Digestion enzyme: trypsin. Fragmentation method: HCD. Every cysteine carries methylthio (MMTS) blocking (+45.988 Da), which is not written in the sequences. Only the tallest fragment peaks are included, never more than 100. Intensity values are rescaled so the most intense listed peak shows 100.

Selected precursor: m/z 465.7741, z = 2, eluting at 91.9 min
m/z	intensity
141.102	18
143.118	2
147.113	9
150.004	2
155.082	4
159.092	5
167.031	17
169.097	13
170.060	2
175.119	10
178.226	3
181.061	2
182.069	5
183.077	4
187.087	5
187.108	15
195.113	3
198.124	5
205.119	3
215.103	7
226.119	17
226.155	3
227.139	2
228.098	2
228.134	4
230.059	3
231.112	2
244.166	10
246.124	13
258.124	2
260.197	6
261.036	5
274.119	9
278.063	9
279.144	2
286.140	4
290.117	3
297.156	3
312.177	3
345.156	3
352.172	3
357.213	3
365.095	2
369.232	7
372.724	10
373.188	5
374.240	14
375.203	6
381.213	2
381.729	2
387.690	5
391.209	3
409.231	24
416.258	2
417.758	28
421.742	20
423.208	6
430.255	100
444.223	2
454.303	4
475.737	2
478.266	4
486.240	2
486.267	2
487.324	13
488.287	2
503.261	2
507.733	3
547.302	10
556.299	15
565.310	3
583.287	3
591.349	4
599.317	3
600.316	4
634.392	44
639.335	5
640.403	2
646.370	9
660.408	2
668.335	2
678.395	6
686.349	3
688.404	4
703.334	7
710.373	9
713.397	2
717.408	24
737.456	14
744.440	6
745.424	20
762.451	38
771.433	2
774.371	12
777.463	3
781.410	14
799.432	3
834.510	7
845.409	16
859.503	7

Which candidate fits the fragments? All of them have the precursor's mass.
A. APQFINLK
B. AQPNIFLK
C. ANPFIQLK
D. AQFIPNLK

A
The number of matched b and y ions is 13 for A, 6 for B, 4 for C and 5 for D.

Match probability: 99%
Peak assignments:
m/z 147.113: y1+
m/z 260.197: y2+
m/z 374.240: y3+
m/z 487.324: y4+
m/z 244.166: y4++
m/z 634.392: y5+
m/z 762.451: y6+
m/z 381.729: y6++
m/z 859.503: y7+
m/z 430.255: y7++
m/z 169.097: b2+
m/z 297.156: b3+
m/z 444.223: b4+
m/z 357.213: y3-NH3+
m/z 745.424: y6-NH3+
m/z 421.742: y7-NH3++
m/z 279.144: b3-H2O+
m/z 141.102: a2+
m/z 373.188: PQF internal
m/z 375.203: FIN internal
m/z 488.287: FINL internal
m/z 503.261: QFIN internal
m/z 600.316: PQFIN internal
m/z 713.397: PQFINL internal
Probable second peptide in the scan: CQSWAAM[Oxidation]FPHR [z=3] - y1+ 175.119, b2+ 278.063, y2+ 312.177, b3+ 365.095, y3+ 409.231, y4+ 556.299, y5+ 703.334, y6+ 774.371, y7+ 845.409